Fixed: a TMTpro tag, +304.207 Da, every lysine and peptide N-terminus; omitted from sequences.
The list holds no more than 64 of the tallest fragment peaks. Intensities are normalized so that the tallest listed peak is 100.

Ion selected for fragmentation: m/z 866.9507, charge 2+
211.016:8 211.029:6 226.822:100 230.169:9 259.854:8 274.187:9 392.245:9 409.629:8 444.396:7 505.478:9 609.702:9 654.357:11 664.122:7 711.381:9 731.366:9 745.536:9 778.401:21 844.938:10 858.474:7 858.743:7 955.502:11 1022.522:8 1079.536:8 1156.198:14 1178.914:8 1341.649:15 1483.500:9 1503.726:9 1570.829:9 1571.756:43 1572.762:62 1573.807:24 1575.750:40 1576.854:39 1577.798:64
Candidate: SAGGSNPFGPPSTPR
Confidence in the match: fairly high
Modifications: only the fixed ones
Molecular formula: C69[13C]7H118N20[15N]2O24
Monoisotopic mass: 1731.8865 Da
Precursor error: +0.2 ppm
Source protein: Probable macrolide-specific efflux protein (Bd0708, Q6MPY0)
Organism: Bdellovibrio bacteriovorus
Order not fixed by the main ion series: A2-N6, P7-F8, P10-R15
Assigned peaks:
778.40: b6
1341.65: y14
955.50: y9
654.36: y6
392.25: b1
711.38: y7
1079.54: b9
1022.52: b8

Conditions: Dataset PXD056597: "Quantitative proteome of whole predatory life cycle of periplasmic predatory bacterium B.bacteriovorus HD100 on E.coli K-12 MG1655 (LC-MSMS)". The material is from Bdellovibrio bacteriovorus HD100. Experimental condition: strain: HD100 and K-12 MG1655; material: cell pellet; genotype: wild type; medium: Ca/HEPES buffer. The peptides result from digestion with trypsin. Note that the instrument was Orbitrap Fusion Lumos.